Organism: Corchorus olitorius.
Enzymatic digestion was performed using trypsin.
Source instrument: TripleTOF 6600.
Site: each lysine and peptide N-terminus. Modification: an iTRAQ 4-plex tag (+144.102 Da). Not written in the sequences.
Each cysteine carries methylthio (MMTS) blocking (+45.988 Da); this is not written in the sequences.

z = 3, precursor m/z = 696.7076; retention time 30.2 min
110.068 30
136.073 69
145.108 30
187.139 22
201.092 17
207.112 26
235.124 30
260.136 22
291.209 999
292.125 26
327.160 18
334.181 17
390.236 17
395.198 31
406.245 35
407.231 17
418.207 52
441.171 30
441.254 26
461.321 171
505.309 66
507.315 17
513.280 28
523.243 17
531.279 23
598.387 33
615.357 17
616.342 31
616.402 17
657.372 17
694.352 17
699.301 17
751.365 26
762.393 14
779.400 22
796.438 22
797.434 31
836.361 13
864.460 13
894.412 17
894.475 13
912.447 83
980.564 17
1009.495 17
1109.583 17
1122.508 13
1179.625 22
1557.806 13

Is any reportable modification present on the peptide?
Modifications to report: none.

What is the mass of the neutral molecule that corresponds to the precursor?
The neutral mass is 2087.101 Da, from (m/z − 1.00728) × 3.

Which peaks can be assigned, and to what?
- 291.209: y1
- 461.321: y3
- 598.387: y4
- 1557.806: y13
- 779.400: y13 2+
- 260.136: b1
- 418.207: b3
- 531.279: b4
- 694.352: b5
- 751.365: b6
- 864.460: b7
- 513.280: b4-H2O
- 136.073: imm Y
- 145.108: intact tag

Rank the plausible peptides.
  DASLYGLGENTQPHGIK	0.99

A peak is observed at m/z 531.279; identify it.
Ion: b4. m/z: 531.279. Corresponds to the first 4 residues (DASL), charge 1+.

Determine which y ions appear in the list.
y1, y3, y4 and y13.

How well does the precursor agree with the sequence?
The calculated m/z is 696.7036, so the error is +5.7 ppm.

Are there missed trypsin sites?
It has none.